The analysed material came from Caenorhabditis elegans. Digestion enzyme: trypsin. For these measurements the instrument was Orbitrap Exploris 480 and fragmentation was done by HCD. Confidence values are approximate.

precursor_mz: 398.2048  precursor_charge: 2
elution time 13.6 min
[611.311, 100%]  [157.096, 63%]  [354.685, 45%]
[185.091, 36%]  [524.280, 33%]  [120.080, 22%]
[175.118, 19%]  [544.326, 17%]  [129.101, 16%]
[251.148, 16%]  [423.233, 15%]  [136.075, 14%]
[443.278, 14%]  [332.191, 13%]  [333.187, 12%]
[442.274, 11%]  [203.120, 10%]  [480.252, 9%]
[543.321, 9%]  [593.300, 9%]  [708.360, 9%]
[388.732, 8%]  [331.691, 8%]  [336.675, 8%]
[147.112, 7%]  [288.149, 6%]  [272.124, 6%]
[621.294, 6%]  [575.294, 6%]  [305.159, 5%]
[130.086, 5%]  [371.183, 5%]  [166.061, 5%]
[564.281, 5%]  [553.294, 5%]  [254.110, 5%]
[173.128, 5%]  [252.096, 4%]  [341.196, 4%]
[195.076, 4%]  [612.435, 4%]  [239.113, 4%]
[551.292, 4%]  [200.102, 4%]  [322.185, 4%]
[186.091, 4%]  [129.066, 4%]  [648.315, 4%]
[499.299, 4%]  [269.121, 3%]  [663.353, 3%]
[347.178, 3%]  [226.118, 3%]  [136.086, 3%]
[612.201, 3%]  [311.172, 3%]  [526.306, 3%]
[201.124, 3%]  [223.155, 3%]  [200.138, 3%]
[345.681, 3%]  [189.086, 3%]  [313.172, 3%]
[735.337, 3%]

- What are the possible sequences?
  {"SPSTTFR": "99%"}

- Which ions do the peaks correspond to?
    611.311 y5
  157.096 a2
  354.685 y6 2+
  185.091 b2
  524.280 y4
  120.080 imm F
  175.118 y1
  423.233 y3
  593.300 y5-H2O
  708.360 y6
  272.124 b3
  305.159 y2-NH3
  254.110 b3-H2O
  322.185 y2
  345.681 y6-H2O 2+
  189.086 ST internal